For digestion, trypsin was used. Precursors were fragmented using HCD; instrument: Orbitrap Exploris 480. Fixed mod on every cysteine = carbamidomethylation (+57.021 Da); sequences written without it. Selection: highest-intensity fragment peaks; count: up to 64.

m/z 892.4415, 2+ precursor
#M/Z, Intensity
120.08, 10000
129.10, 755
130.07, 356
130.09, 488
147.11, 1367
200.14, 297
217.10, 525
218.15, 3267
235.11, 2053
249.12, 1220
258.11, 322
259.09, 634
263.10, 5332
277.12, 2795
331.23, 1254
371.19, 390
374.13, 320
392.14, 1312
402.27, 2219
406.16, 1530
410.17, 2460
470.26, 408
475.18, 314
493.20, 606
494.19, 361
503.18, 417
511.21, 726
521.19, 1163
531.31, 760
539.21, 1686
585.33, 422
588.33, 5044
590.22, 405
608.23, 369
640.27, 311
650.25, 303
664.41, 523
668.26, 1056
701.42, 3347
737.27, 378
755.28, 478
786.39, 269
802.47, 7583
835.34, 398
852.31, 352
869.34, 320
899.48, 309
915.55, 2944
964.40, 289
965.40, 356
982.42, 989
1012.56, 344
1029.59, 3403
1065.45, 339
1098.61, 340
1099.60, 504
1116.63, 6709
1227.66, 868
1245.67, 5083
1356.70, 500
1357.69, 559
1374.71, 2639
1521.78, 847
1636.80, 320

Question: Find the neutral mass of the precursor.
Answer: 1782.868 Da, which is the difference m/z − 1.00728 multiplied by 2.

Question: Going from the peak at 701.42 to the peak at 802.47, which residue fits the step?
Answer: With a residue mass of 101.05, threonine (T) matches the gap of 101.05.

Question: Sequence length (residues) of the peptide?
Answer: It has 16 residues.

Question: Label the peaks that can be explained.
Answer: y1 (147.11), y2 (218.15), y3 (331.23), y4 (402.27), y5 (531.31), y6 (588.33), y7 (701.42), y8 (802.47), y9 (915.55), y10 (1029.59), y11 (1116.63), y12 (1245.67), y13 (1374.71), y14 (1521.78), y15 (1636.80), b2 (263.10), b3 (410.17), b4 (539.21), b5 (668.26), b6 (755.28), b7 (869.34), b8 (982.42), y1-H2O (129.10), y1-NH3 (130.09), y2-H2O (200.14), y10-NH3 (1012.56), y11-H2O (1098.61), y11-NH3 (1099.60), y12-H2O (1227.66), y13-H2O (1356.70), y13-NH3 (1357.69), b5-H2O (650.25), b6-H2O (737.27), b7-NH3 (852.31), b8-H2O (964.40), b8-NH3 (965.40), b9-H2O (1065.45), a2 (235.11), internal-FE-CO (249.12), internal-GEA (258.11), internal-EE (259.09), internal-FE (277.12), internal-LGEA (371.19), internal-DFE-H2O (374.13), internal-DFE (392.14), internal-FEE (406.16), internal-DFEE (521.19), F immonium (120.08)

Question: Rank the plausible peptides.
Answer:
#1 FDFEESNLTLGEAIAK (prob. 99%)

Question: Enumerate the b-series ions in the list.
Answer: b2, b3, b4, b5, b6, b7 and b8.